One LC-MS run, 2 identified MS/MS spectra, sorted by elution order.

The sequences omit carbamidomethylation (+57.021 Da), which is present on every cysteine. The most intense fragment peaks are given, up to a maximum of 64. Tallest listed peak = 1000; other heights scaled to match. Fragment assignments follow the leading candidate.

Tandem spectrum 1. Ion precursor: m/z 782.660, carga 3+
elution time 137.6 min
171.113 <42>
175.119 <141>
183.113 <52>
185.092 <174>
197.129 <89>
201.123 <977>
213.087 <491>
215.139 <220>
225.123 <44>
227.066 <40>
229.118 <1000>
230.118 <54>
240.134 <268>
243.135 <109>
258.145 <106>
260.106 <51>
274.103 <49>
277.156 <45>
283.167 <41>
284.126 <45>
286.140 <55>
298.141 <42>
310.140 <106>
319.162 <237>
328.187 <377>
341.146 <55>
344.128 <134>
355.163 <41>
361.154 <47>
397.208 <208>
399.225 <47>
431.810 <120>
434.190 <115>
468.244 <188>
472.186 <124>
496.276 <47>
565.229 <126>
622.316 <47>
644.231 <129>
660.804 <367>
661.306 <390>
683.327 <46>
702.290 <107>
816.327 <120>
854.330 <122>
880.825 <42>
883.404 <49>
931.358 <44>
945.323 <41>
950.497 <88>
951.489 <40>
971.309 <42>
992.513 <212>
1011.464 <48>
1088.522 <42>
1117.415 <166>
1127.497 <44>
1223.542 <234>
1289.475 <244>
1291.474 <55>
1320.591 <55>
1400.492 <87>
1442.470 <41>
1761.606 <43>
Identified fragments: 319.162 y3, 434.190 y4, 565.229 y5, 702.290 y6, 816.327 y7, 931.358 y8, 1117.415 y10, 1289.475 y12, 880.825 y16^2+, 229.118 b2, 328.187 b3, 399.225 b4, 1400.492 y13-17, 468.244 b5-18, 201.123 a2, 171.113 internal-VA, 185.092 internal-PD-28, 197.129 internal-VP, 213.087 internal-PD, 240.134 internal-VAS-18, 258.145 internal-VAS, 260.106 internal-MQ, 344.128 internal-PDM, 472.186 internal-PDMQ, 644.231 internal-PDMQGD
ID: DLVASVPDMQGDGEDNHMDGDK via the M+1 peak
How sure: 90%
Not ruled out: none found

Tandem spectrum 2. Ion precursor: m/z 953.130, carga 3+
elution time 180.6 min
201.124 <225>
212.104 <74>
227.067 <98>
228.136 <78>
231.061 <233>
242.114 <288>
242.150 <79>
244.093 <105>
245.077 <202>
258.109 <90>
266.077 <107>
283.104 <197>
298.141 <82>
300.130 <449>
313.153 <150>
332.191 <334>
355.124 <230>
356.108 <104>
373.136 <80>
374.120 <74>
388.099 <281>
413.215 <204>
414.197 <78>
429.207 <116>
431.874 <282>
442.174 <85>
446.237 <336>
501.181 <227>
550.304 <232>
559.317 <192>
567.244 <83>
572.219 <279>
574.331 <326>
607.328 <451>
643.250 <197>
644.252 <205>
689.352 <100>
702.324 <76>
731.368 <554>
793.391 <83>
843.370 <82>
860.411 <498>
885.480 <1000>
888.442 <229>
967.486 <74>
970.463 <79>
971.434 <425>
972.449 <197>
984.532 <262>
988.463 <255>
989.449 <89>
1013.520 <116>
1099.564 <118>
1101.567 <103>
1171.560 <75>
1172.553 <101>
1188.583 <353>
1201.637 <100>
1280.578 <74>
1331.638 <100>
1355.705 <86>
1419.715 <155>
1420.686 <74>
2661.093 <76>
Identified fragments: 332.191 y3, 446.237 y4, 559.317 y5, 731.368 y7, 860.411 y8, 988.463 y9, 1188.583 y11, 300.130 b3, 413.215 b4, 429.207 y4-17, 970.463 y9-18, 971.434 y9-17, 1171.560 y11-17, 283.104 b3-17, 967.486 b10-17, 228.136 internal-GVA, 355.124 internal-EQD-18, 373.136 internal-EQD
ID: NGQLSTINGVAEQDELSLQEGDLNGQK
How sure: 90%
Not ruled out: none found

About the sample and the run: The material is from Homo sapiens. The study compares proteomes of primary endometrial stromal cells to understand the molecular changes of endometriosis. Ectopic stromal cells from endometriotic lesions, eutopic stromal cells from women with endometriosis and eutopic stromal cells from control women were cultured and quantified against a spike-in SILAC standard. Each sample was fractionated and measured in several runs. Conditions of this sample: material: eutopic endometrial stromal cells; method: SILAC spike-in standard, Q Exactive LC-MS/MS. enzyme=trypsin. Tandem mass spectra were obtained by HCD.